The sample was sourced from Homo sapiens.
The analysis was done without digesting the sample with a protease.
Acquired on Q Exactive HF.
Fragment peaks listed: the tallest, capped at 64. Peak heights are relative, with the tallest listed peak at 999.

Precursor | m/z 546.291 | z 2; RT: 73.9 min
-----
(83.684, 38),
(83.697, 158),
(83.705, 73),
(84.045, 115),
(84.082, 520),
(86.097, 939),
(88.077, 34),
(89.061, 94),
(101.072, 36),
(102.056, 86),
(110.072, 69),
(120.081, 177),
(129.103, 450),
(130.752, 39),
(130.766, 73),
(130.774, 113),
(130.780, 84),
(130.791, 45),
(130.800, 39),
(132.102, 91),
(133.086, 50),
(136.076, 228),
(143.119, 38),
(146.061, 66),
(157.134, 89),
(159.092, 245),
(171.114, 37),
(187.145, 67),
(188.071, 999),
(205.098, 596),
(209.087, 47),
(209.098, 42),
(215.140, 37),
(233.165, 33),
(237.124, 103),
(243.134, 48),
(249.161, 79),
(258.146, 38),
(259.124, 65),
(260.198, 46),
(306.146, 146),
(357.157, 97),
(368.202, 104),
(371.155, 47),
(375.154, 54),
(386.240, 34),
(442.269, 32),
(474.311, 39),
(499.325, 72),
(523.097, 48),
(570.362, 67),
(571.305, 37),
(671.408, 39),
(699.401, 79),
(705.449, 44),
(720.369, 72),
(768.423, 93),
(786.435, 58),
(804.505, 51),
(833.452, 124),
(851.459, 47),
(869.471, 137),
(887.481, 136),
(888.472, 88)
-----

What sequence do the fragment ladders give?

The precursor appears at m/z 546.291 with charge 2+; its neutral mass is 1090.567 Da.

b series, N-terminal end first, starting from the mass of a proton (1.007):
b(n) 386.240: +385.233 = residues left unassigned
b(n) 499.325: +113.085 = L/I
b(n) 570.362: +71.037 = A
b(n) 699.401: +129.039 = E
b(n) 786.435: +87.034 = S
b(n) 887.481: +101.046 = T
The whole peptide (MH+ - H2O) lies 186.08 above the last b ion, matching W

So far the sequence reads {385.233}LAESTW, with masses in place of the unread parts. Mass does not tell L from I, so L stands for either.

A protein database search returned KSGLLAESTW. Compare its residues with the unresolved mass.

385.233: KSGL, 385.233 by calculation
Total: 1090.566 Da calculated, 1090.567 Da from the precursor.

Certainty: 0.99
Identified fragments: 86.10 imm. L/I | 205.10 y1 | 84.08 imm. K-NH3 | 159.09 imm. W | 306.15 y2 | 869.47 b9-H2O | 887.48 b9 | 84.05 imm. E-H2O | 768.42 b8-H2O | 102.06 imm. E | 699.40 b7 | 499.33 b5 | 570.36 b6 | 786.44 b8 | 671.41 a7 | 258.15 int(SGL) | 386.24 b4